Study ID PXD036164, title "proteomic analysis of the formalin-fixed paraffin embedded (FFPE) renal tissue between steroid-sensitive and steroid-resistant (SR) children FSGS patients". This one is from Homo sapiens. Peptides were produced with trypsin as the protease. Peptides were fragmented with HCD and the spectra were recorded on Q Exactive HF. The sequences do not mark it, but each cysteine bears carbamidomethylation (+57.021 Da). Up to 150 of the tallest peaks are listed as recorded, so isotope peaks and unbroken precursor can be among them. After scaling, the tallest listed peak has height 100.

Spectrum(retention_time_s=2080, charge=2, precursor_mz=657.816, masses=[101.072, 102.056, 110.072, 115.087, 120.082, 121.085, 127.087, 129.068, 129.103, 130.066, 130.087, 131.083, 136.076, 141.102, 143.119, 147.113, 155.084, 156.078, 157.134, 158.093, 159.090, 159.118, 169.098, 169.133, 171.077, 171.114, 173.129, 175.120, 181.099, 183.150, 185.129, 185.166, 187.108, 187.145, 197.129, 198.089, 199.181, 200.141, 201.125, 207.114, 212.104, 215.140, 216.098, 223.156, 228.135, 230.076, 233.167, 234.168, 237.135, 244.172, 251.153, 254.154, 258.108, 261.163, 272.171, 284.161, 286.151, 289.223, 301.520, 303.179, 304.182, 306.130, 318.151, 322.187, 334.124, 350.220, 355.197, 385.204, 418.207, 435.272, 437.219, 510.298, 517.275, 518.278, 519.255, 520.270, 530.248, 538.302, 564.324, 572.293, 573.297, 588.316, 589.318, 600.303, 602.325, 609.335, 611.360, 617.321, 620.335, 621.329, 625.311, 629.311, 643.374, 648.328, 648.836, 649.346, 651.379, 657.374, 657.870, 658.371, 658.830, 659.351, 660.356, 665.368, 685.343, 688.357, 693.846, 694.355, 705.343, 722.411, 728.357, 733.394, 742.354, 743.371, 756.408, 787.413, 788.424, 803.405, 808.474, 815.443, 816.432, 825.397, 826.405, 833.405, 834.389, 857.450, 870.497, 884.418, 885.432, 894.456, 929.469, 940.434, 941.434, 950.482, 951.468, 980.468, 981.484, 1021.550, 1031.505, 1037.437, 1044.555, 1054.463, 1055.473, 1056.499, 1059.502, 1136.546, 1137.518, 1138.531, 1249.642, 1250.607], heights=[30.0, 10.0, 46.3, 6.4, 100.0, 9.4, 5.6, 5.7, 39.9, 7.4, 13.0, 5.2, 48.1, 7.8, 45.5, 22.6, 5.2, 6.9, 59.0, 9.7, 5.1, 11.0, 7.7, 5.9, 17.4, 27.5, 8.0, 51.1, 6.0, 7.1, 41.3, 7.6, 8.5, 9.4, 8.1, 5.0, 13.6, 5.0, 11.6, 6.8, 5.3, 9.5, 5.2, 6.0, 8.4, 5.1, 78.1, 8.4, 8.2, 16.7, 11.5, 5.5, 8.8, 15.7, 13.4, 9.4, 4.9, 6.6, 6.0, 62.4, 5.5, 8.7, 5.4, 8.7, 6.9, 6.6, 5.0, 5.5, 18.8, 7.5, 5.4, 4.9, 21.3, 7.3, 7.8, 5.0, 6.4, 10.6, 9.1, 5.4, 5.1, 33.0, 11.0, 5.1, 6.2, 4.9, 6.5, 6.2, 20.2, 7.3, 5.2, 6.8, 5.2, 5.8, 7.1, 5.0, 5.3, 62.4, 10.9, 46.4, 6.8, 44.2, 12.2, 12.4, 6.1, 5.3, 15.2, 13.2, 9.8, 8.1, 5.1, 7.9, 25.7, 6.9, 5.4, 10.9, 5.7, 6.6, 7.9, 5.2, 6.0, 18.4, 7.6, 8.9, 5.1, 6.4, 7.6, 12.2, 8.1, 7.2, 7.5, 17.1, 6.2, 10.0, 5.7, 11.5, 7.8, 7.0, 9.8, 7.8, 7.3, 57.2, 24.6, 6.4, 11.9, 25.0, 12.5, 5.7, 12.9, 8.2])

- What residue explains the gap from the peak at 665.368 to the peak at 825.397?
  The gap amounts to 160.029; the matching residue is cysteine (C) with carbamidomethylation at residue mass 160.031.

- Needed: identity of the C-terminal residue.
  Arginine, R.

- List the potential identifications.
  {"FINDCTELFR": 0.99}

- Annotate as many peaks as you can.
  120.082 imm. F; 233.167 a2; 1054.463 y8; 175.120 y1; 1055.473 y8 isotope; 825.397 y6; 940.434 y7; 261.163 b2; 665.368 y5; 102.056 imm. E; 158.093 y1-NH3; 121.085 imm. F isotope; 564.324 y4; 322.187 y2; 234.168 a2 isotope; 1037.437 y8-NH3; 826.405 y6 isotope; 435.272 y3; 941.434 y7 isotope; 648.328 y5-NH3

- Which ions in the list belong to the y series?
  y1, y2, y3, y4, y5, y6, y7 and y8.

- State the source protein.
  E3 UFM1-protein ligase 1 (UFL1, O94874), residues 368 to 377.